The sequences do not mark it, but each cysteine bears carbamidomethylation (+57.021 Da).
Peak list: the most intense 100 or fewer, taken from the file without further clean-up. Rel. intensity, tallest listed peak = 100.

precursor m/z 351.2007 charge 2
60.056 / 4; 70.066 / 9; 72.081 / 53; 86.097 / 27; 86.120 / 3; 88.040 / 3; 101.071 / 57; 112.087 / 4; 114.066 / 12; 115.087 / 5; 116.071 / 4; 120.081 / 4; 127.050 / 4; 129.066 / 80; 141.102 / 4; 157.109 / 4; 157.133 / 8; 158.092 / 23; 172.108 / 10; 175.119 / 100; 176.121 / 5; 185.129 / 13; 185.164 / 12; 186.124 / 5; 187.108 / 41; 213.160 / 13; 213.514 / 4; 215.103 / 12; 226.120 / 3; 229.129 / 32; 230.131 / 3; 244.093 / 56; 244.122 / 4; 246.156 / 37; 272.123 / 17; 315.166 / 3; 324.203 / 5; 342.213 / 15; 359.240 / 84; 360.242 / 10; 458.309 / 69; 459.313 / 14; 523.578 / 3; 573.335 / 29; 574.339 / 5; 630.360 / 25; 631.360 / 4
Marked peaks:
y1 175.119
y2 246.156
y3 359.240
y4 458.309
y5 573.335
y6 630.360
b2 129.066
b3 244.093
y1-H2O 157.109
y1-NH3 158.092
y2-NH3 229.129
y3-NH3 342.213
a2 101.071
int. LA-CO 157.133
int. LA 185.129
int. VL-CO 185.164
int. DV-CO 187.108
int. VL 213.160
int. DV 215.103
int. GDV 272.123
immonium V 72.081
immonium L/I 86.097
immonium D 88.040
immonium R-NH3 112.087
y1 M+1 176.121
y2-NH3 M+1 230.131
y3 M+1 360.242
y4 M+1 459.313
y5 M+1 574.339
y6 M+1 631.360
First choice: AGDVLAR (prob. 99%)
Modified residues: none
Chemical formula: C29H52N10O10
Monoisotopic mass: 700.3868 Da
Error: +0.1 ppm
Matched intensity: 91%
Bond coverage: 6 of 6
Order taken from the database: none

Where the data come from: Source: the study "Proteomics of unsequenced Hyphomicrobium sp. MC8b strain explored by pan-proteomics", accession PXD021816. Sample species: Hyphomicrobium sp. MC8b. Sample details: strain: MC8b; material: cells; medium: mineral minimal medium; time: exponential phase; genome: PRJEB40967. Digested with trypsin. MS/MS acquired on Q Exactive HF.